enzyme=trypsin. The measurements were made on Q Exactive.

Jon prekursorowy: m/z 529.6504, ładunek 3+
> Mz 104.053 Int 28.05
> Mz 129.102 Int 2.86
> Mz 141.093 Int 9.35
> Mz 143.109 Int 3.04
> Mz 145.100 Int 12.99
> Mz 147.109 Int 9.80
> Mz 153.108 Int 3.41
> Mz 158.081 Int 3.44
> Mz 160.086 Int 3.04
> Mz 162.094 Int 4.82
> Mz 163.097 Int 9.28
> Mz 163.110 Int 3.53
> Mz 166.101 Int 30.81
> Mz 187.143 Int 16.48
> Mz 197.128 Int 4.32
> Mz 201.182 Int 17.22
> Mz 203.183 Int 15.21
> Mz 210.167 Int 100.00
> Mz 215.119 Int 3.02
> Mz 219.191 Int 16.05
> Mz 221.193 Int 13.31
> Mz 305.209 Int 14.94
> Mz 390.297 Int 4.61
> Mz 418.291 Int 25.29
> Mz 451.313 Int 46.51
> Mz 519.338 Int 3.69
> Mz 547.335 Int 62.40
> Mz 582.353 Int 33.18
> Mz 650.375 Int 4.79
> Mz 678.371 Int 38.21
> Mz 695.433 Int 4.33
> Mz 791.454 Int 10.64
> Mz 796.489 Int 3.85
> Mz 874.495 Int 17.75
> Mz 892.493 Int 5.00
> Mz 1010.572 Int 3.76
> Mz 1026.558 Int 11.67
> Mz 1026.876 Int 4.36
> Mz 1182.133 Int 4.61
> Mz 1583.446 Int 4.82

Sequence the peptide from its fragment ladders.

The neutral mass is 1585.929 Da for the 3+ precursor at m/z 529.6504.

y series, C-terminal residue first, counted from water plus a proton (19.018):
y1 451.313: +432.295 = K(+304.21)
y2 582.353: +131.040 = M
y3 695.433: +113.080 = L/I
The gap from the last y ion to the whole peptide (MH+) is 891.50, which corresponds to a stretch that the mass alone does not identify

Take a proton (1.007) as the start and read the b series from the N-terminus:
b1 418.291: +417.284 = L/I with the terminal +304.21
b2 547.335: +129.044 = E
b3 678.371: +131.036 = M
b4 791.454: +113.083 = L/I
b5 892.493: +101.039 = T
Whole peptide (MH+, less water) minus the last b ion: 676.43 = a stretch that the mass alone does not identify

Record: peptide (+304.21)-IEMLTIMK(+304.21), matched; mass 1585.940 Da, calculated. Caveat: nothing in these steps tells L from I.

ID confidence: near certain
Peak annotations: 451.313 (y1), 582.353 (y2), 695.433 (y3), 418.291 (b1), 547.335 (b2), 678.371 (b3), 791.454 (b4), 892.493 (b5), 874.495 (b5-H2O), 390.297 (a1), 519.338 (a2), 650.375 (a3), 104.053 (imm(M)), 305.209 (intact tag)